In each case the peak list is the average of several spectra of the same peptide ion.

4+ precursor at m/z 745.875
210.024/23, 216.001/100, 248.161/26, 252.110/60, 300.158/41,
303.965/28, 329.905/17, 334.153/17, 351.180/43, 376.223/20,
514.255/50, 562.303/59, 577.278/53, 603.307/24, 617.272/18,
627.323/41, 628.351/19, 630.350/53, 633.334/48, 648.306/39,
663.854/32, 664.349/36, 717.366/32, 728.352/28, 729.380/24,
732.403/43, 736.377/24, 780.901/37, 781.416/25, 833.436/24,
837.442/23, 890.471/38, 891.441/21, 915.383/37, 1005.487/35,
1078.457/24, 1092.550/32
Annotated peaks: [(248.161, "y(2)"), (376.223, "y(3)"), (562.303, "y(4)"), (633.334, "y(5)"), (732.403, "y(6)"), (833.436, "y(7)"), (890.471, "y(8)"), (1005.487, "y(9)"), (1092.550, "y(10)"), (717.366, "y(26)^4"), (252.110, "b(3)"), (351.180, "b(4)"), (514.255, "b(5)"), (627.323, "b(6)"), (663.854, "b(13)^2"), (780.901, "b(15)^2"), (837.442, "b(16)^2"), (736.377, "b(14)-H2O^2"), (664.349, "b(13)^2+i"), (781.416, "b(15)^2+i")]
Best match: GGHVYIGSEKAQVYALNTSDGTVAWQTK 0.99
Calculated mass: 2979.4726 Da
Explained intensity: 56%
Taxon: Escherichia coli
Residues the ladder does not order: G7-V13, Y14-A15, N17-T18, T27-K28

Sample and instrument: The sample was obtained from Escherichia coli. Fragmentation = HCD.